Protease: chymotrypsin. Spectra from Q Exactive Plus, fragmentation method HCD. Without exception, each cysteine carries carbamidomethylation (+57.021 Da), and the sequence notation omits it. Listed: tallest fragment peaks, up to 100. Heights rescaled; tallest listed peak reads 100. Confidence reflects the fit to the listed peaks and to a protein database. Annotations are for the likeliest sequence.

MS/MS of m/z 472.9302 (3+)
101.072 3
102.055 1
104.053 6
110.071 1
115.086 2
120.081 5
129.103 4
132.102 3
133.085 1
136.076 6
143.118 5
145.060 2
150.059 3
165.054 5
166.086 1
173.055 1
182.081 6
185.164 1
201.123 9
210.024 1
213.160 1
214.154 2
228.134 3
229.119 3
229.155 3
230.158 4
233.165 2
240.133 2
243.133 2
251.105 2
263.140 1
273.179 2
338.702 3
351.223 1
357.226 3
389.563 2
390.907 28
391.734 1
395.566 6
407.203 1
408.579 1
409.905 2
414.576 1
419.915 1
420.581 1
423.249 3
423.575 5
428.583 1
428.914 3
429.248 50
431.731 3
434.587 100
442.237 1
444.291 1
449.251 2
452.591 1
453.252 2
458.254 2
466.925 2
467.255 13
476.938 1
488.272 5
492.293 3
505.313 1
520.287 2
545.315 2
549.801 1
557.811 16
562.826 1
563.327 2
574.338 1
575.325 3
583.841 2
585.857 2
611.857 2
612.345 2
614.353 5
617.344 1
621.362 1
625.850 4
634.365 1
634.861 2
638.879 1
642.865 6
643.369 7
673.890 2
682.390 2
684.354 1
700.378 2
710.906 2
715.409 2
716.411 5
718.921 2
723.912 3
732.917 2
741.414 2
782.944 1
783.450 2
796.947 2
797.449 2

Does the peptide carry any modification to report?
The answer is no.

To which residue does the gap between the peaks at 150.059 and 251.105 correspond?
Delta = 101.046; match: threonine (T) (residue mass 101.048).

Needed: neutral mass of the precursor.
(m/z − 1.00728) × 3 = 1415.769 Da.

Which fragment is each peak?
| m/z | ion |
|---|---|
| 150.059 | y1 +M |
| 251.105 | y2 +T |
| 407.203 | y3 +R |
| 520.287 | y4 +L |
| 338.702 | y5^2+ +R |
| 431.731 | y7^2+ +GE |
| 488.272 | y8^2+ +L |
| 434.587 | y11^3+ +GIR |
| 173.055 | b2 +DG |
| 442.237 | b4 +IR |
| 612.345 | b6 +LG |
| 449.251 | b8^2+ +ER |
| 583.841 | b10^2+ +LR |
| 634.365 | b11^2+ +T |
| 557.811 | y9-17^2+ |
| 614.353 | y10-17^2+ |
| 642.865 | y11-17^2+ |
| 575.325 | b10-17^2+ |
| 625.850 | b11-17^2+ |
| 145.060 | a2 |
| 466.925 | parent-18^3+ |
| 467.255 | parent-17^3+ |
| 102.055 | immonium E |
| 104.053 | immonium M |
| 634.861 | b11^2+ isotope |
| 643.369 | y11-17^2+ isotope |

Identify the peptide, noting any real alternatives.
DGIRLGERLRTM 99%